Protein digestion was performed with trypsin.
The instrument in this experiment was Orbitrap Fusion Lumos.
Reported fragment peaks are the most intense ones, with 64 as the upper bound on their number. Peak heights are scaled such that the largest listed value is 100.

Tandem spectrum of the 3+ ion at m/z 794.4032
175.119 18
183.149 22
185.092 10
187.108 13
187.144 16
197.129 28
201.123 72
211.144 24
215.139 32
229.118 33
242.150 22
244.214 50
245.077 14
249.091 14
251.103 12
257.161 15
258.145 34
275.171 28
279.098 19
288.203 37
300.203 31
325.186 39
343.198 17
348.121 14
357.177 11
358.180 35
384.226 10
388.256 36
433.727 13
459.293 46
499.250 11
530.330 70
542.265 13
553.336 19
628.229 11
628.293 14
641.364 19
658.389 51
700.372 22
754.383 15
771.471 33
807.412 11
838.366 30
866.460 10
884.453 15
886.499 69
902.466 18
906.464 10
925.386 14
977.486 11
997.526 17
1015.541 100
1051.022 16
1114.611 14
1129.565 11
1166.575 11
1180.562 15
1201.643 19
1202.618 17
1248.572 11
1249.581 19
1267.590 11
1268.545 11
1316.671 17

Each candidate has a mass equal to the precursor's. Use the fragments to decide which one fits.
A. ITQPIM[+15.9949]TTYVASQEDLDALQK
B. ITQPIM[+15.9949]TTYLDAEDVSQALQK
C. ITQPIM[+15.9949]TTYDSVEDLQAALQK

Which one? C, ITQPIM[+15.9949]TTYDSVEDLQAALQK. The number of matched b and y ions is 9 for A, 9 for B and 18 for C.

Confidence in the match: almost certain, 99%
Fragment ions:
1015.54,y9
201.12,int VE-28
530.33,y5
886.50,y8
658.39,y6
459.29,y4
325.19,b3-18
388.26,y3
358.18,int PIM[+15.9949]
258.15,y2-17
229.12,int VE
771.47,y7
215.14,b2
197.13,b2-18
275.17,y2
211.14,int PI
242.15,int LQ
183.15,int PI-28
700.37,b6
279.10,int YD
1249.58,b11-18
553.34,b5
1201.64,y11
641.36,y6-17
902.47,b8
997.53,y9-18
1316.67,y12
343.20,b3
187.14,a2
1180.56,b10
257.16,y2-18
884.45,b8-18
249.09,int M[+15.9949]T
245.08,int ED
1114.61,y10
187.11,int SV
251.10,int YD-28
1267.59,b11
357.18,int DLQ
384.23,int LQAA